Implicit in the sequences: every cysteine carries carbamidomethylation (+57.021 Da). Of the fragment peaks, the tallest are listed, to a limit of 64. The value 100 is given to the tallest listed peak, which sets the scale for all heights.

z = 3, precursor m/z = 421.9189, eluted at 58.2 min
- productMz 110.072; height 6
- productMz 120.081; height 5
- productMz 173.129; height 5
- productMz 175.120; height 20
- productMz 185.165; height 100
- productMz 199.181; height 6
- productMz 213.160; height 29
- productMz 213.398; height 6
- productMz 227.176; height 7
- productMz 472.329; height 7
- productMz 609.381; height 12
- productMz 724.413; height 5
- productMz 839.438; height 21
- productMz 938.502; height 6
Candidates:
  VLLVDDHALLR (0.99)
Modified residues: none | Theoretical neutral mass: 1262.7347 Da | Precursor mass error: +0.2 ppm | Share of listed intensity explained: 93%
What each peak is: 175.120: y1; 472.329: y4; 609.381: y5; 724.413: y6; 839.438: y7; 938.502: y8; 213.160: b2; 185.165: a2; 199.181: internal LL-CO; 227.176: internal LL; 110.072: H immonium

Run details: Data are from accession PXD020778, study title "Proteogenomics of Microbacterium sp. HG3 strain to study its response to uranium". Sampled organism(s): Microbacterium sp. Experimental condition: strain: HG3. Cleavage enzyme: trypsin. The instrument in this experiment was Q Exactive HF.